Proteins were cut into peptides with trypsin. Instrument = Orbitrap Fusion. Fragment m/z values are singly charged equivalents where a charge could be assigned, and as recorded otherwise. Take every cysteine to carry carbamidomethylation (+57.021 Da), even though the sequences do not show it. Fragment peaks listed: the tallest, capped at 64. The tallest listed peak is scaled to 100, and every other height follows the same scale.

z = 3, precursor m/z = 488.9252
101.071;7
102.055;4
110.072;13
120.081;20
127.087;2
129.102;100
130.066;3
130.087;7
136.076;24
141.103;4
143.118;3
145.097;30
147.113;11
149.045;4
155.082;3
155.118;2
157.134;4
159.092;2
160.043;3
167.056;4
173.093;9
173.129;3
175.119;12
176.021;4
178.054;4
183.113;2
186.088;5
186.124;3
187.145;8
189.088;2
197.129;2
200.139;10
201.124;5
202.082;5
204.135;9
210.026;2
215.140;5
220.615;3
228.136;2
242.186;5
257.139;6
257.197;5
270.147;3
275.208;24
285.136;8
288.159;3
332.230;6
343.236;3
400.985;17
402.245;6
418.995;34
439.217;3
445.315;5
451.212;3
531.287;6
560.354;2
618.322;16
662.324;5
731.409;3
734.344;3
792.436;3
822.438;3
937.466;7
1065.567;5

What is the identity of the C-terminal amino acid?
Lysine, symbol K.

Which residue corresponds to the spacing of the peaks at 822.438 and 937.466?
Measured gap 115.028 versus residue mass 115.027: a match to aspartate (D).

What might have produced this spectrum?
1. TANIKDFDDLKGK: good, 90%

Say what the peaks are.
120.08,imm F
129.10,y1-H2O+
130.09,y1-NH3+
145.10,a2+
147.11,y1+
155.08,b2-H2O+
173.09,b2+
186.12,y2-H2O+
204.14,y2+
332.23,y3+
445.32,y4+
822.44,y7+
937.47,y8+
1065.57,y9+